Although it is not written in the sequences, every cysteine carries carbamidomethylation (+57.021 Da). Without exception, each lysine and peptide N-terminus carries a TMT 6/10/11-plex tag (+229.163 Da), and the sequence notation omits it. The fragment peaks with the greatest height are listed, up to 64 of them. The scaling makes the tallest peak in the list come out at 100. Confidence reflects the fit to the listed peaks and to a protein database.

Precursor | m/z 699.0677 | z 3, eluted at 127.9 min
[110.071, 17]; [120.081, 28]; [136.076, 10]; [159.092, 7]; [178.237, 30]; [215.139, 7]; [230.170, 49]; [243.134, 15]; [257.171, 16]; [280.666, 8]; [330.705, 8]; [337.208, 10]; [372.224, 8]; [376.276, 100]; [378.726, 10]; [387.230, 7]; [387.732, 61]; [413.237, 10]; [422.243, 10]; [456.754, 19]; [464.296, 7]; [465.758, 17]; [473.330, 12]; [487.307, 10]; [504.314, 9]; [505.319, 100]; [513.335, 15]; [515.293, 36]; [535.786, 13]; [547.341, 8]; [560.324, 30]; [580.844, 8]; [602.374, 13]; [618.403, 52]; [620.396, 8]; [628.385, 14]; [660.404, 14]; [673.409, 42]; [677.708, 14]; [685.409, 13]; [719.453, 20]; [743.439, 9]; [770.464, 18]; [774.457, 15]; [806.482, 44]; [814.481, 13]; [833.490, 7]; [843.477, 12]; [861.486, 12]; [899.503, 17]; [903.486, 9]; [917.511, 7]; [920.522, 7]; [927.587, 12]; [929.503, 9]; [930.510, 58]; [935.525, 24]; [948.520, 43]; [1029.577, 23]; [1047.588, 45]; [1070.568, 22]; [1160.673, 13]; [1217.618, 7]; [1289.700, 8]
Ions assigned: y1 = 376.28, y2 = 505.32, y3 = 618.40, y4 = 719.45, y5 = 806.48, y6 = 935.53, b3 = 560.32, b4 = 673.41, b5 = 774.46, b6 = 861.49, b7 = 948.52, b8 = 1047.59, b9 = 1160.67, y2-H2O = 487.31, y6-H2O = 917.51, b6-H2O = 843.48, b7-H2O = 930.51, b8-H2O = 1029.58, a6 = 833.49, a7 = 920.52, int(LT) = 215.14, int(LE) = 243.13, cleaved tag = 230.17
Ranked matches: {"TTQLTSSVLESTLEK": "99%"}
Elemental formula: C85[13C]8H161N19[15N]2O32
Calculated mass: 2094.1826 Da
Precursor mass error: -0.6 ppm
Backbone bonds with an ion: 12 of 14
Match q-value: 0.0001
Protein match: PROP1-like PPR domain-containing protein (LRPPRC, A0ABI7XU63)
Taxon: Felis catus
Measured neutral mass: 2094.181 Da

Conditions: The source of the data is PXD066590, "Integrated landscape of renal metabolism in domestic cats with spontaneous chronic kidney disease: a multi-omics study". The sample was sourced from Felis catus. Sample details: material: kidney medulla. Peptides were produced with trypsin as the protease. The experiment used Orbitrap Fusion Lumos as its mass spectrometer.